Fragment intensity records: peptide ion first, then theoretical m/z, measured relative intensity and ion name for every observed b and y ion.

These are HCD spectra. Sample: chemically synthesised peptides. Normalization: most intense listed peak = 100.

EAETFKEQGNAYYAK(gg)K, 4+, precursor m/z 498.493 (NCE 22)
147.113 1 y1
201.087 13 b2
230.648 1 y3^2
312.179 13 y4^2
324.503 1 y7^3
330.130 3 b3
343.510 2 y8^3
389.251 8 y2
393.711 17 y5^2
418.195 1 b7^2
429.229 12 y6^2
460.288 42 y3
471.909 40 y11^3
486.251 12 y7^2
514.762 21 y8^2
520.932 50 y12^3
554.614 44 y13^3
567.757 6 b10^2
578.791 8 y9^2
597.628 9 y14^3
603.275 14 b11^2
615.620 2 b15^3
621.307 8 y15^3
623.351 100 y4
643.312 2 y10^2
684.807 2 b12^2
707.360 7 y11^2
780.894 5 y12^2
786.414 30 y5
831.418 3 y13^2
835.383 3 b7
857.452 8 y6

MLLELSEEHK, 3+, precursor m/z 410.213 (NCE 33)
142.589 2 y2^2
147.113 24 y1
207.111 2 y3^2
245.132 47 b2
284.172 78 y2
315.148 12 y5^2
358.216 15 b3
371.690 10 y6^2
413.214 26 y3
436.211 7 y7^2
487.258 7 b4
492.753 5 y8^2
542.257 29 y4
629.289 100 y5
742.373 98 y6
871.416 76 y7
984.500 12 y8

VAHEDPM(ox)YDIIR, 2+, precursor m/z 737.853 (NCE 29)
171.113 2 b2
175.119 13 y1
288.203 2 y2
308.172 51 b3
401.287 17 y3
437.214 24 b4
462.236 1 y7^2
516.314 5 y4
552.241 41 b5
652.801 100 y10^2
679.377 2 y5
688.319 24 y11^2
923.466 57 y7
1038.492 26 y8
1074.420 3 b9
1167.535 23 y9
1187.504 2 b10
1300.588 1 b11
1304.594 3 y10